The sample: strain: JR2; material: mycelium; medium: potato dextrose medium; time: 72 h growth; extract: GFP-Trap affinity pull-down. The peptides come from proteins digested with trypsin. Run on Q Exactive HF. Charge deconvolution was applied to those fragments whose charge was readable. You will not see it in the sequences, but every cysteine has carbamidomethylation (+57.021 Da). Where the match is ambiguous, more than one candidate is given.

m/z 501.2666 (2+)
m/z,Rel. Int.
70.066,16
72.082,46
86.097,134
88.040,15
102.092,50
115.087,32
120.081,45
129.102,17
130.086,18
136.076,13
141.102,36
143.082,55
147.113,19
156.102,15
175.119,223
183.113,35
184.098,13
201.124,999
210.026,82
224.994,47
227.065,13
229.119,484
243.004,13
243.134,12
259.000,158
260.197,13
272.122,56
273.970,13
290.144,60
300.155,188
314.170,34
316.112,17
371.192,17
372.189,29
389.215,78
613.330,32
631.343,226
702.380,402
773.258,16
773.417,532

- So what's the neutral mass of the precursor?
  1000.519 Da; that is (m/z − 1.00728) times 2.

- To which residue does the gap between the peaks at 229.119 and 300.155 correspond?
  Observed 71.036, residue mass 71.037, matched to alanine (A).

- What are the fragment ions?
  y1 +R 175.119 | y2 +D 290.144 | y3 +V 389.215 | y5 +EL 631.343 | y6 +A 702.380 | y7 +A 773.417 | b2 +DL 229.119 | b3 +A 300.155 | b4 +A 371.192 | y3-NH3 372.189 | a1 88.040 | a2 201.124 | internal AA-CO 115.087 | internal AA 143.082 | internal EL 243.134 | internal AAE 272.122 | internal AEL 314.170 | V immonium 72.082 | L/I immonium 86.097

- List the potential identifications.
  DLAAELVDR
Chance of being right: 99%

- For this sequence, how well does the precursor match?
  Computed m/z 501.2667, giving -0.3 ppm error.

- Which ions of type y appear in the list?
  y1, y2, y3, y5, y6 and y7.